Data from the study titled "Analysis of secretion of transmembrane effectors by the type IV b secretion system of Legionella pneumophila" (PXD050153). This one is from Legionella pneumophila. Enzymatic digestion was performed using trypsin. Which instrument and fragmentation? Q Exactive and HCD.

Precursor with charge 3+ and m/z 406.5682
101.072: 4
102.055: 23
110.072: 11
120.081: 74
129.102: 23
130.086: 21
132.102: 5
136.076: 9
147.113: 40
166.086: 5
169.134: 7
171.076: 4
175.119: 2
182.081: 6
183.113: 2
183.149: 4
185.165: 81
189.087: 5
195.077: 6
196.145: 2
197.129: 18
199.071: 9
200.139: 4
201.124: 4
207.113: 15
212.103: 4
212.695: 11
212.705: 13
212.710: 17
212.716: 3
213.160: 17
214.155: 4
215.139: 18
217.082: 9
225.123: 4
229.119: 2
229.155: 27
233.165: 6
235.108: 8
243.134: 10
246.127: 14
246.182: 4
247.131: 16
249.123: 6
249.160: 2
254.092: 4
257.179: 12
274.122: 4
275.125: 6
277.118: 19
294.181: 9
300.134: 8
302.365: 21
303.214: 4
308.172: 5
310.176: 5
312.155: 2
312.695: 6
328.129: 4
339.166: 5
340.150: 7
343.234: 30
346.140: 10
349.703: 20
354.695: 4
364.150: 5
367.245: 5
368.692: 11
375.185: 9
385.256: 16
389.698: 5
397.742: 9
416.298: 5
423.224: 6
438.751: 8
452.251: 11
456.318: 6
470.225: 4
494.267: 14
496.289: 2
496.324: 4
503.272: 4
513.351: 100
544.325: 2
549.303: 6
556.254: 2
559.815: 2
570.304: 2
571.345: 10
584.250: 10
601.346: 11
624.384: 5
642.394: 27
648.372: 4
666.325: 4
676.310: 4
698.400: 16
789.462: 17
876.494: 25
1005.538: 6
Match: VIESFEPLRK (confidence 99%)
Molecular formula: C56H92N14O16 | Monoisotopic mass: 1216.6816 Da | Precursor mass error: +1.0 ppm | Share of listed intensity explained: 57% | Order not shown by the fragments: none
Fragment matches:
| m/z | ion |
|---|---|
| 102.055 | E immonium |
| 120.081 | F immonium |
| 129.102 | y1-H2O |
| 130.086 | y1-NH3 |
| 147.113 | y1 |
| 185.165 | a2 |
| 189.087 | int(ES-CO) |
| 199.071 | int(ES-H2O) |
| 200.139 | y3-NH3^2 |
| 207.113 | int(SF-CO) |
| 213.160 | b2 |
| 215.139 | int(IE-CO) |
| 217.082 | int(ES) |
| 225.123 | int(IE-H2O) |
| 235.108 | int(SF) |
| 243.134 | int(IE) |
| 249.123 | int(FE-CO) |
| 257.179 | y4^2 |
| 277.118 | int(FE) |
| 303.214 | y2 |
| 312.695 | y5-H2O^2 |
| 346.140 | int(ESF-H2O) |
| 364.150 | int(ESF) |
| 367.245 | int(PLR) |
| 416.298 | y3 |
| 438.751 | y7^2 |
| 494.267 | y8-H2O^2 |
| 496.289 | int(EPLR) |
| 496.324 | y4-NH3 |
| 503.272 | y8^2 |
| 513.351 | y4 |
| 559.815 | y9^2 |
| 624.384 | y5-H2O |
| 642.394 | y5 |
| 789.462 | y6 |
| 876.494 | y7 |
| 1005.538 | y8 |